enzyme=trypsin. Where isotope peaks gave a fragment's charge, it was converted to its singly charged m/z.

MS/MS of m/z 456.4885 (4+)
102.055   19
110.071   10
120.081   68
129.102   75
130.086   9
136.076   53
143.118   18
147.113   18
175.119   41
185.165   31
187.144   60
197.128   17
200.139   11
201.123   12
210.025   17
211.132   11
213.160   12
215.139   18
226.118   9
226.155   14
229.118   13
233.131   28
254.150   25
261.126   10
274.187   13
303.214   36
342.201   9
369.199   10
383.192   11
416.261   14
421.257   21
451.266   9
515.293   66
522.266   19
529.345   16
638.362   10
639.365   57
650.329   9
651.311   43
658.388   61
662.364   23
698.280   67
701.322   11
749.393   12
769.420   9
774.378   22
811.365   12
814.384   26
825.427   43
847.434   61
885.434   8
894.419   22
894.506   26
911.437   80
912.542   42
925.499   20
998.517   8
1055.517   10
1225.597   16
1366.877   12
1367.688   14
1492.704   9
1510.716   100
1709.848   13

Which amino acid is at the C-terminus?
The residue is arginine (R).

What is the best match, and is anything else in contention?
IAKPQTETEYFPDKR
Certainty: 99%

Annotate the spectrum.
y1 at 175.119; y2 at 303.214; y4 at 515.293; y5 at 662.364; y6 at 825.427; y8 at 1055.517; y12 at 1510.716; y14 at 1709.848; b9 at 998.517; y12-H2O at 1492.704; b4-NH3^2+ at 197.128; Imm-E at 102.055; Imm-F at 120.081; Imm-Y at 136.076

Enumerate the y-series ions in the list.
y1, y2, y4, y5, y6, y8, y12 and y14.

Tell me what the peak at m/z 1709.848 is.
m/z 1709.848: y14, the last 14 residues (AKPQTETEYFPDKR), charge 1+.

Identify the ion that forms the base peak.
At m/z 1510.716: y12, corresponding to the last 12 residues (PQTETEYFPDKR), charge 1+.

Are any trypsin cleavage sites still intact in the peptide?
Total missed: 1 (after K14).